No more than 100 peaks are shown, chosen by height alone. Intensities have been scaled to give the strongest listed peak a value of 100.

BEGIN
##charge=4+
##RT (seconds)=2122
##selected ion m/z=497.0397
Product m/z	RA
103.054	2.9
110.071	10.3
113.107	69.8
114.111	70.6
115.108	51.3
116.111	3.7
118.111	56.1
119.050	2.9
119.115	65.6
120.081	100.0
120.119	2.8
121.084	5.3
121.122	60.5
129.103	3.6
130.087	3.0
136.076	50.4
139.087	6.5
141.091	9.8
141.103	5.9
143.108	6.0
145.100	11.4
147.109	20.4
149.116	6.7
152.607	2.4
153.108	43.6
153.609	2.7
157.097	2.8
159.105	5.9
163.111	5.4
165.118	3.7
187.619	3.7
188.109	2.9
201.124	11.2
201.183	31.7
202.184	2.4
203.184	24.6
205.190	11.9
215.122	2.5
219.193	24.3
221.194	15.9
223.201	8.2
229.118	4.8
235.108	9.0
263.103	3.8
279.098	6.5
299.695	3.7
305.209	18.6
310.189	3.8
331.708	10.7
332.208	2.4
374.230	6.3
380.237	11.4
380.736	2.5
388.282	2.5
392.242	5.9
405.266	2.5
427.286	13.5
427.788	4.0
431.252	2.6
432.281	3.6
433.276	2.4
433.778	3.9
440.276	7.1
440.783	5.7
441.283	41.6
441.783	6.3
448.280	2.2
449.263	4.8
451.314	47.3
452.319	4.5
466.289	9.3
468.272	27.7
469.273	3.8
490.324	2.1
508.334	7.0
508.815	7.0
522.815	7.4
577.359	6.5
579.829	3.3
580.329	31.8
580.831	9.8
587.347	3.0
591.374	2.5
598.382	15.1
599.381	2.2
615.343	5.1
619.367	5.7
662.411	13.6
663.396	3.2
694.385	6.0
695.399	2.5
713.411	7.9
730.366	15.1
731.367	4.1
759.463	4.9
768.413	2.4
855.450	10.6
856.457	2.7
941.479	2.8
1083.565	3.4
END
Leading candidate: (itraq8)-SGK(itraq8)YDLDFK(itraq8)
P(correct): 99%
Mods: an iTRAQ 8-plex tag on the N-terminus, an iTRAQ 8-plex tag on K3 and an iTRAQ 8-plex tag on K9
Formula: C70[13C]21H145N20[15N]3O25
Matched intensity: 50%
Bonds covered: 8 of 8
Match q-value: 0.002
Neutral mass: 1984.130 Da
Peak labels: 114.11 [reporter]; 113.11 [reporter]; 119.12 [reporter]; 121.12 [reporter]; 118.11 [reporter]; 115.11 [reporter]; 136.08 [Y immonium]; 451.31 [y1]; 441.28 [b3++]; 580.33 [b5++]; 305.21 [tag ion]; 598.38 [y2]; 580.83 [b5++ isotope]; 713.41 [y3]; 522.82 [b4++]; 441.78 [b3++ isotope]; 694.39 [b7++]; 392.24 [b1]; 449.26 [b2]; 452.32 [y1 isotope]; 116.11 [reporter]; 299.70 [y2++]; 432.28 [b3-H2O++]; 120.12 [reporter]; 431.25 [b2-H2O]; 695.40 [y3-H2O]; 768.41 [GK(itraq8)YD internal]; 599.38 [y2 isotope]

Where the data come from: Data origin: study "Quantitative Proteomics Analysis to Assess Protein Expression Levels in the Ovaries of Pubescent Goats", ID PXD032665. This sample is of Capra hircus origin. Experimental condition: strain: Anhui white goat; material: ovary; itraq mix: prepubertal and pubertal ovaries. Cleavage enzyme: trypsin. Source instrument: Q Exactive HF.